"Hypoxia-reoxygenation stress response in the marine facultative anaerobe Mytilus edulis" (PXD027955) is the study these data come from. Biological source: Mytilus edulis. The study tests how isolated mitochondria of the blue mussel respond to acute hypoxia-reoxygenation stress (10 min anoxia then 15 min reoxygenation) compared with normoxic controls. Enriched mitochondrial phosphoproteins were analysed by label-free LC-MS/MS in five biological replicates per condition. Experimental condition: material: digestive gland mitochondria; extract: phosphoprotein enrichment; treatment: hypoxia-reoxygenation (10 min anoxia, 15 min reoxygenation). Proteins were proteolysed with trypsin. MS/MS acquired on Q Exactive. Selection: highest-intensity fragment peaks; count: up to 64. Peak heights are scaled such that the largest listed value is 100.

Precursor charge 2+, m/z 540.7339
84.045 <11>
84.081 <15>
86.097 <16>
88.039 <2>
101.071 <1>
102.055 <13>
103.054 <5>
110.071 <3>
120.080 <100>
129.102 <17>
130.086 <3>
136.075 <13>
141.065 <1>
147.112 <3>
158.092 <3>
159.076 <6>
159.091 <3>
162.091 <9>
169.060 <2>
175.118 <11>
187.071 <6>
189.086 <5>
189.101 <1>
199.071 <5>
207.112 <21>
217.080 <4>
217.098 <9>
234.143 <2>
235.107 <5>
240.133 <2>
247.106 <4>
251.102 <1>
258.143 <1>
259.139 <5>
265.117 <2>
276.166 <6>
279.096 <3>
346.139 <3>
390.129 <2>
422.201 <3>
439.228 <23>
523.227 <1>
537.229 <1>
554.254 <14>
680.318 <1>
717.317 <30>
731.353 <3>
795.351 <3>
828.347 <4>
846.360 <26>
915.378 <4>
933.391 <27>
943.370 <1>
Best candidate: FSEYDYTR (confidence 99%)
Mods: none
Calculated monoisotopic mass: 1079.4560 Da
Error: -2.5 ppm
Backbone bonds with an ion: 7 of 7
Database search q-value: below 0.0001
Protein match: EF-hand domain-containing protein (MEDL_43523, A0A8S3TB68)
Measured neutral mass: 1079.453 Da
Stretches of unproven order: none
Fragment annotation: 84.045 is Imm-E-H2O, 88.039 is Imm-D, 102.055 is Imm-E, 120.080 is Imm-F, 136.075 is Imm-Y, 158.092 is y1-NH3, 175.118 is y1, 189.086 is internal-SE-CO, 199.071 is internal-SE-H2O, 207.112 is a2, 217.080 is internal-SE, 217.098 is b2-H2O, 235.107 is b2, 247.106 is internal-YT-H2O, 251.102 is internal-YD-CO, 259.139 is y2-NH3, 265.117 is internal-YT, 276.166 is y2, 279.096 is internal-YD, 346.139 is b3-H2O, 422.201 is y3-NH3, 439.228 is y3, 537.229 is y4-NH3, 554.254 is y4, 717.317 is y5, 828.347 is y6-H2O, 846.360 is y6, 915.378 is y7-H2O, 933.391 is y7